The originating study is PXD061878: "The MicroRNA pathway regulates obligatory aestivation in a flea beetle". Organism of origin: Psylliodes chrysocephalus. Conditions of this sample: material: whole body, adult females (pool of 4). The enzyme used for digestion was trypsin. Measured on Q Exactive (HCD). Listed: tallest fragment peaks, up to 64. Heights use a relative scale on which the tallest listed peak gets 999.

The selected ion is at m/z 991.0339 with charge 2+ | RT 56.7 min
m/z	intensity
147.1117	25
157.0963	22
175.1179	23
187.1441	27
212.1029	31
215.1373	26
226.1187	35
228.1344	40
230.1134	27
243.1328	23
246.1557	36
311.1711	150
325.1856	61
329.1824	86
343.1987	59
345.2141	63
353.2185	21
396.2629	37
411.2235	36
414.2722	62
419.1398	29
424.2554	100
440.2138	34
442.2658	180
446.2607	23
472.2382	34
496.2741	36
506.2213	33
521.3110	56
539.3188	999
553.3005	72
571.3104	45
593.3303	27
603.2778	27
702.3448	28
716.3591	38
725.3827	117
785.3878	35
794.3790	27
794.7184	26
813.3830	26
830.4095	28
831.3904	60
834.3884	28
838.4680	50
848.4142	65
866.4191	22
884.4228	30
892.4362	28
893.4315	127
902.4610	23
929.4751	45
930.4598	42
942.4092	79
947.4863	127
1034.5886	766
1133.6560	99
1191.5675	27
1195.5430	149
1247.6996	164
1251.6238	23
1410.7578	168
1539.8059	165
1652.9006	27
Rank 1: VGATIEYNVPVIGEPPPTK
Confidence: 99%
Precursor error: -1.8 ppm | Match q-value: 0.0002 | Organism: Psylliodes chrysocephalus
Fragment assignments:
ion	m/z
y1	147.1117
b2	157.0963
TI-28 internal	187.1441
GAT-18 internal	212.1029
TI internal	215.1373
b3	228.1344
GAT internal	230.1134
IE internal	243.1328
b4-18	311.1711
b4	329.1824
GATI internal	343.1987
y3	345.2141
a5	414.2722
b5-18	424.2554
b5	442.2658
PVIGE internal	496.2741
EYNV internal	506.2213
y5-18	521.3110
y5	539.3188
b6-18	553.3005
b6	571.3104
PVIGEP internal	593.3303
b7-18	716.3591
y7	725.3827
b8-18	830.4095
b8-17	831.3904
y8	838.4680
b8	848.4142
b9-18	929.4751
b9-17	930.4598
b9	947.4863
y10	1034.5886
y11	1133.6560
y12	1247.6996
y13	1410.7578
b15	1539.8059
y15	1652.9006